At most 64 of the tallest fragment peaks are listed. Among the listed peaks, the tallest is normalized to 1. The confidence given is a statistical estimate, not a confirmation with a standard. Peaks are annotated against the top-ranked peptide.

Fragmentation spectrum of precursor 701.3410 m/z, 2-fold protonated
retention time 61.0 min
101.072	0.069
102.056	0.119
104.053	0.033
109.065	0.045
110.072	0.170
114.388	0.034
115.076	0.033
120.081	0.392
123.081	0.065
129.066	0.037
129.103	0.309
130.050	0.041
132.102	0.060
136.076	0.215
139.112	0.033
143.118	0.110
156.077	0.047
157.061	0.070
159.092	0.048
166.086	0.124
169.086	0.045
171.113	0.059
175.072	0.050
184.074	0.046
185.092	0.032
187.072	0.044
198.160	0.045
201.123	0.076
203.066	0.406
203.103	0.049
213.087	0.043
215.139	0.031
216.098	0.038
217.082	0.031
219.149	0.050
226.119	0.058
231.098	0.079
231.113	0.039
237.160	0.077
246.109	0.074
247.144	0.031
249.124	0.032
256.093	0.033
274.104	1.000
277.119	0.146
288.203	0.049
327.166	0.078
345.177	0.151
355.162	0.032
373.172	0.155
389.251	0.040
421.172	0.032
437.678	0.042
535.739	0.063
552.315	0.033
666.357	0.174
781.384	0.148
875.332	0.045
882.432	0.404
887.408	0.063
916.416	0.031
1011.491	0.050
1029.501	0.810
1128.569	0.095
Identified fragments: 132.102 is y1 | 288.203 is y2 | 389.251 is y3 | 552.315 is y4 | 666.357 is y5 | 781.384 is y6 | 882.432 is y7 | 1029.501 is y8 | 1128.569 is y9 | 203.066 is b2 | 274.104 is b3 | 373.172 is b4 | 1011.491 is y8-H2O | 256.093 is b3-H2O | 355.162 is b4-H2O | 175.072 is a2 | 246.109 is a3 | 345.177 is a4 | 143.118 is int AV-CO | 171.113 is int AV | 187.072 is int DA | 217.082 is int TD | 219.149 is int VF-CO | 231.113 is int FT-H2O | 247.144 is int VF | 249.124 is int FT | 120.081 is immonium F | 136.076 is immonium Y
Best candidate: SDAVFTDNYTRL (prob. 99%)
Molecular formula: C61H92N16O22
Calculated mass: 1400.6572 Da
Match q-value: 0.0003
Observed mass: 1400.667 Da
Order not fixed by the main ion series: S1-D2

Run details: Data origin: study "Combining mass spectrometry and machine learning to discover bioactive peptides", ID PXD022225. Source species: Mus musculus. Conditions of this sample: material: brain; strain: C57BL/KS; genotype: Lepr db/+; health: lean control; time: age 15 weeks. These peptides were analyzed without prior protease digestion. Fragmentation method: HCD.